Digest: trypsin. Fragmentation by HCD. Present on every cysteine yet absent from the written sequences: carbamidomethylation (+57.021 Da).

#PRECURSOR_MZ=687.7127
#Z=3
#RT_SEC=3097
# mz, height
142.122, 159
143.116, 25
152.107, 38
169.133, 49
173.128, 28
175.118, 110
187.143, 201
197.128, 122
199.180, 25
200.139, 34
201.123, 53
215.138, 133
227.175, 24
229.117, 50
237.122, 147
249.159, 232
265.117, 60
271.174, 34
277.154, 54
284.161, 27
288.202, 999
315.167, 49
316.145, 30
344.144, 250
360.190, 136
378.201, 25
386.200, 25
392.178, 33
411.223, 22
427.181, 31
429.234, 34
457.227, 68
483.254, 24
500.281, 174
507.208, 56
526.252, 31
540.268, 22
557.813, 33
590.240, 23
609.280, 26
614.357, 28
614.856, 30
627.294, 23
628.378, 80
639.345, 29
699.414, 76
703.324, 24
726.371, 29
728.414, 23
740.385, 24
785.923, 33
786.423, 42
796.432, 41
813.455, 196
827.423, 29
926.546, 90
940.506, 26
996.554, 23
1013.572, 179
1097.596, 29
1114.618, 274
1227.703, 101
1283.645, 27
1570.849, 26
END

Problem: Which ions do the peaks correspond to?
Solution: 175.12 = y1 +R | 288.20 = y2 +L | 500.28 = y4 +PD | 628.38 = y5 +K | 699.41 = y6 +A | 813.46 = y7 +N | 926.55 = y8 +I | 1013.57 = y9 +S | 1114.62 = y10 +T | 557.81 = y10++ | 1227.70 = y11 +L | 614.36 = y11++ | 728.41 = y13++ +DL | 1570.85 = y14 +D | 785.92 = y14++ | 215.14 = b2 +IT | 378.20 = b3 +Y | 271.17 = y2-NH3 | 386.20 = y3-NH3 | 483.25 = y4-NH3 | 796.43 = y7-NH3 | 996.55 = y9-NH3 | 1097.60 = y10-NH3 | 197.13 = b2-H2O | 360.19 = b3-H2O | 703.32 = b6-H2O | 187.14 = a2 | 173.13 = int. SI-CO | 199.18 = int. LL-CO | 200.14 = int. AK | 201.12 = int. SI | 227.18 = int. LL | 229.12 = int. ID | 237.12 = int. TY-CO | 249.16 = int. YI-CO | 265.12 = int. TY | 277.15 = int. YI | 315.17 = int. SIN | 344.14 = int. IDD | 392.18 = int. YID | 457.23 = int. IDDL | 507.21 = int. YIDD | 614.86 = y11++ M+1 | 786.42 = y14++ M+1

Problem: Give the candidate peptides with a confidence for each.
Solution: ITYIDDLLTSINAKPDLR
Posterior probability: 0.99

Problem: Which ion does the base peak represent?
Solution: m/z 288.202 is due to y2, that is, the last 2 residues (LR), charge 1+.

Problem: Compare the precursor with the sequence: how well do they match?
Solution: The error is +0.4 ppm relative to the theoretical m/z of 687.7124.